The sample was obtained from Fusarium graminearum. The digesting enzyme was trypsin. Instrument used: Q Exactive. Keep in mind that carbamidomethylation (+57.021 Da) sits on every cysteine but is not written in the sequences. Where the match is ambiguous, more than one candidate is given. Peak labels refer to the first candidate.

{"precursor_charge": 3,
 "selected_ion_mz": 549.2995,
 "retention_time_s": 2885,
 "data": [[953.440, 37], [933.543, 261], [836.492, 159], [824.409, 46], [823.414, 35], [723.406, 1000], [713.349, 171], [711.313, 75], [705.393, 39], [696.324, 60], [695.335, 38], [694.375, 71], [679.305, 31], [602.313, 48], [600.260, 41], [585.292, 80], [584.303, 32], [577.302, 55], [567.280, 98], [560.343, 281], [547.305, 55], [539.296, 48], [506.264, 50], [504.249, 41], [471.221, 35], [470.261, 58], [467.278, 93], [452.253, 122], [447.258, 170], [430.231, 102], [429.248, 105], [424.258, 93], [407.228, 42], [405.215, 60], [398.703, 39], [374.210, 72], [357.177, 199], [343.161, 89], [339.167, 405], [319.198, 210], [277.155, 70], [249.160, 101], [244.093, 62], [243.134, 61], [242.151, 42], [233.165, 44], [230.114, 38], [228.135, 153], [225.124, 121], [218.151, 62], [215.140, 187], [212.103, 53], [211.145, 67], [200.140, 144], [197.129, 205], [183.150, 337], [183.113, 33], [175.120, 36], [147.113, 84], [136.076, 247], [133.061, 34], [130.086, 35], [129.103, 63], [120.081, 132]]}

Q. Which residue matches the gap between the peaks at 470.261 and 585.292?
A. Gap: 115.031 | Match: aspartate (D) | Residue mass: 115.027

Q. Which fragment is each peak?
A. y1 +K at 147.113, y2 +A at 218.151, y3 +T at 319.198, y4 +Q at 447.258, y5 +L at 560.343, y6 +Y at 723.406, y7 +I at 836.492, y8 +P at 933.543, y8²⁺ at 467.278, b2 +EL at 243.134, b3 +N at 357.177, b4 +L at 470.261, b5 +D at 585.292, b6 +Q at 713.349, y1-H2O at 129.103, y1-NH3 at 130.086, y2-H2O at 200.140, y4-H2O at 429.248, y4-NH3 at 430.231, y6-H2O at 705.393, b2-H2O at 225.124, b3-H2O at 339.167, b4-H2O at 452.253, b5-H2O at 567.280, b6-H2O at 695.335, b6-NH3 at 696.324, a2 at 215.140, PI-CO internal at 183.150, PI internal at 211.145, QT-H2O internal at 212.103, LN internal at 228.135, QT internal at 230.114, LQ internal at 242.151, DQ internal at 244.093, IY-CO internal at 249.160, IY internal at 277.155, NLD internal at 343.161, PIY internal at 374.210, YLQ internal at 405.215, NLDQ internal at 471.221, YLQT internal at 506.264, immonium Y at 136.076

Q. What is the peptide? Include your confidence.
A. {"ELNLDQPIYLQTAK": "99%"}

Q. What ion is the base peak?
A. For m/z 723.406, the assignment is y6: the last 6 residues (YLQTAK), charge 1+.

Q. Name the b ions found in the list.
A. b2, b3, b4, b5 and b6.

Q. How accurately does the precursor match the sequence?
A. Compared with the calculated m/z (549.2980), the error amounts to +2.7 ppm.

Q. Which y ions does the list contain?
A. y1, y2, y3, y4, y5, y6, y7 and y8.